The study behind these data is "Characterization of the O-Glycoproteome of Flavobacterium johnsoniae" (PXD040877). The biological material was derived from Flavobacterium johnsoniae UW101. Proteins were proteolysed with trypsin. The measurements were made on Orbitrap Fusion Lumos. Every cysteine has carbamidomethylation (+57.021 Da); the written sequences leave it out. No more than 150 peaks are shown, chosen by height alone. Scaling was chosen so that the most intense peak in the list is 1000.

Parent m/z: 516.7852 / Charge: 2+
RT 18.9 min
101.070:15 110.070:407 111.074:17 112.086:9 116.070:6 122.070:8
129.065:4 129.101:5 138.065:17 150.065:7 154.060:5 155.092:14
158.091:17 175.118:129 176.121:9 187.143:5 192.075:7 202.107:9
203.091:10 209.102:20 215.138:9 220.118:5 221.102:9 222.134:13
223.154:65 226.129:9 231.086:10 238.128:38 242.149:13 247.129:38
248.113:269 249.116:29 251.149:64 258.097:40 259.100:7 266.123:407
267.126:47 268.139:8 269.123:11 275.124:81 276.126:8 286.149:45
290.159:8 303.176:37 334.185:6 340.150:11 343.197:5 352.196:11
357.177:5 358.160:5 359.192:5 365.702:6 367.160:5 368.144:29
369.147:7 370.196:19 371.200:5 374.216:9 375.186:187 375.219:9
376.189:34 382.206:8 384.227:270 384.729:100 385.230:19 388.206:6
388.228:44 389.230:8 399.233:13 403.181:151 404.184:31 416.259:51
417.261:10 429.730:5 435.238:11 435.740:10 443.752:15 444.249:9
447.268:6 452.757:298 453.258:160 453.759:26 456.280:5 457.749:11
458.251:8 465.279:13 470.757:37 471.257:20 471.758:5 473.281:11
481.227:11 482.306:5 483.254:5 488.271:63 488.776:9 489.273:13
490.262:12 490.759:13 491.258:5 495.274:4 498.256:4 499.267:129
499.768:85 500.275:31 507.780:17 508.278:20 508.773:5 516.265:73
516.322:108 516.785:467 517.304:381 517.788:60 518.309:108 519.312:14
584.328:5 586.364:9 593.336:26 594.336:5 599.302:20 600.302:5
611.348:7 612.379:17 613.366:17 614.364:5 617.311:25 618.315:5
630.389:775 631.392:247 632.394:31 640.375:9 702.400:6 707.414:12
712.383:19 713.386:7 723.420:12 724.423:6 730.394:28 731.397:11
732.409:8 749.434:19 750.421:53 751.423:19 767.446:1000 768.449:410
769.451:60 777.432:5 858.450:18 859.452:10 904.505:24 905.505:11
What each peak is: y(1) 175.118 | y(2) 303.176 | y(3) 416.259 | y(5) 630.389 | y(6) 767.446 | y(6)++ 384.227 | y(7) 904.505 | y(7)++ 452.757 | y(8)++ 488.271 | b(2) 129.065 | b(3) 266.123 | b(4) 403.181 | b(6) 617.311 | b(7) 730.394 | b(7)++ 365.702 | b(8) 858.450 | b(8)++ 429.730 | y(1)-NH3 158.091 | y(2)-NH3 286.149 | y(3)-NH3 399.233 | y(5)-H2O 612.379 | y(5)-NH3 613.366 | y(6)-H2O 749.434 | y(6)-NH3 750.421 | y(7)-H2O++ 443.752 | b(3)-H2O 248.113 | b(5)-H2O 498.256 | b(6)-H2O 599.302 | b(7)-H2O 712.383 | a(2) 101.070 | a(3) 238.128 | a(4) 375.186 | a(7) 702.400 | parent-H2O++ 507.780 | parent++ 516.785 | int(IT-CO) 187.143 | int(AH) 209.102 | int(IT) 215.138 | int(HI-CO) 223.154 | int(LQ) 242.149 | int(HH-CO) 247.129 | int(HI) 251.149 | int(HH) 275.124 | int(HIT-H2O) 334.185 | int(TLQ) 343.197 | int(HIT) 352.196 | int(HHI) 388.206 | int(ITLQ) 456.280 | int(HITL) 465.279 | imm(H) 110.070 | imm(R-NH3) 112.086 | imm(H) 13C 111.074 | y(1) 13C 176.121 | b(3)-H2O 13C 249.116 | b(3) 13C 267.126 | int(HH) 13C 276.126 | a(4) 13C 376.189 | y(6)++ 13C 384.729 | y(6)++ 13C2 385.230 | b(4) 13C 404.184 | y(3) 13C 417.261 | y(7)++ 13C 453.258 | y(7)++ 13C2 453.759 | y(8)++ 13C 488.776 | parent-H2O++ 13C 508.278 | b(6)-H2O 13C 600.302 | y(5)-NH3 13C 614.364 | b(6) 13C 618.315 | y(5) 13C 631.392 | y(5) 13C2 632.394 | b(7)-H2O 13C 713.386 | b(7) 13C 731.397 | y(6)-NH3 13C 751.423 | y(6) 13C 768.449 | y(6) 13C2 769.451 | b(8) 13C 859.452 | y(7) 13C 905.505
Leading candidate: GAHHITLQR
Confidence: secure
Other candidates: none found
Precursor mass error: -6.4 ppm
Intensity explained: 80%
Taxon: Flavobacterium johnsoniae
Observed mass: 1031.556 Da
Order taken from the database: I5-T6